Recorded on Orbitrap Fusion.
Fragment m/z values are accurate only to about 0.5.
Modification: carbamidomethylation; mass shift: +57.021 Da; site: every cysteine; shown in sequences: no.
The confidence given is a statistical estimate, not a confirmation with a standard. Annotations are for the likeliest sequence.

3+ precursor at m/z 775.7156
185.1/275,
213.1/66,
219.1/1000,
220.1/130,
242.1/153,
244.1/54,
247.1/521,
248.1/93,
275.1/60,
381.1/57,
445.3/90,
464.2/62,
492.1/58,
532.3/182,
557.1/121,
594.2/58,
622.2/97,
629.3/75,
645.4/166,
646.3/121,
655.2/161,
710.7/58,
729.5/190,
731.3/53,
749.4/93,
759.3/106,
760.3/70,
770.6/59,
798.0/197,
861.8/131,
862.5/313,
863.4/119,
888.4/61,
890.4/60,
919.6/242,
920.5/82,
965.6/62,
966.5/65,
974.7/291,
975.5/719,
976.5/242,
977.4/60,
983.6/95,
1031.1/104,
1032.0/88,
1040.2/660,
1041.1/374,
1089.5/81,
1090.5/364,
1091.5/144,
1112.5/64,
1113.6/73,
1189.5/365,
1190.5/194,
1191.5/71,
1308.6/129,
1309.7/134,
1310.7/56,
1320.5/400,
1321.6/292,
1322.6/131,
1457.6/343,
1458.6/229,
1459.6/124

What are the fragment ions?
219.1 → a2
975.5 → y8
1040.2 → y18^2
247.1 → b2
1320.5 → y11
1189.5 → y10
1090.5 → y9
1457.6 → y12
1321.6 → y11 13C
974.7 → y17-H2O^2
185.1 → y1
919.6 → y16^2
976.5 → y8 13C
1458.6 → y12 13C
798.0 → y13^2
1190.5 → y10 13C
729.5 → y12^2
532.3 → y4
645.4 → y5
1091.5 → y9 13C
861.8 → y15^2
1031.1 → y18-H2O^2
983.6 → y17^2
445.3 → y3
1089.5 → y19^2
888.4 → y7
731.3 → b7

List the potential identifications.
FVLQDGAHHMVDSNEISFIR(+10) (prob. 99%)

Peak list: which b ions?
b2 and b7.

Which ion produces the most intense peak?
Ion a2 is the peak at m/z 219.1: the first 2 residues (FV), charge 1+, minus CO.